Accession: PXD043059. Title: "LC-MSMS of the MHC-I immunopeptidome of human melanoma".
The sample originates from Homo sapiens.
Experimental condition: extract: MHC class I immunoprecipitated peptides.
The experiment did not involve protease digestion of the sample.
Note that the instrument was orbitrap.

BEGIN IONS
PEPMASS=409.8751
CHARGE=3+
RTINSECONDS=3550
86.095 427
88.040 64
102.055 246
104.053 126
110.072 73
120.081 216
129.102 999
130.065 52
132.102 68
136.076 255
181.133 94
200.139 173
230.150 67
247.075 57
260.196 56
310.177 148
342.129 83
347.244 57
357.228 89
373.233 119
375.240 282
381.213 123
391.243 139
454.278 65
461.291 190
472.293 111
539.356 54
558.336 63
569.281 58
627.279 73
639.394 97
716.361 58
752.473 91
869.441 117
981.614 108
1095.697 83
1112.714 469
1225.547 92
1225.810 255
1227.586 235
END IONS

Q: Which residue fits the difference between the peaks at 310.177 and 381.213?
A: That is a gap of 71.036, so it matches alanine (A) (residue mass 71.037).

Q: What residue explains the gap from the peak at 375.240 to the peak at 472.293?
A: The residue matching the gap of 97.053 is proline (P), residue mass 97.053.

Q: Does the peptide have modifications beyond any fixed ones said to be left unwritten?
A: No modifications to list.

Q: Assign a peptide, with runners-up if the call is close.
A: KVFPEDMAKY
P(correct): 99%

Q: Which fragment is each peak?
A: 310.177 is y2, 381.213 is y3, 627.279 is y5, 375.240 is b3, 472.293 is b4, 716.361 is b6, 357.228 is b3-H2O, 454.278 is b4-H2O, 347.244 is a3, 342.129 is int(PED), 88.040 is imm(D), 102.055 is imm(E), 104.053 is imm(M), 120.081 is imm(F), 136.076 is imm(Y)

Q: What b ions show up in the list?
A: b3, b4 and b6.

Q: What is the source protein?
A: Mediator of RNA polymerase II transcription subunit 10 (MED10, Q9BTT4), residues 115 to 124.

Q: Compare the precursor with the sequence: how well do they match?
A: That is an error of +2.4 ppm, since the calculated m/z is 409.8741.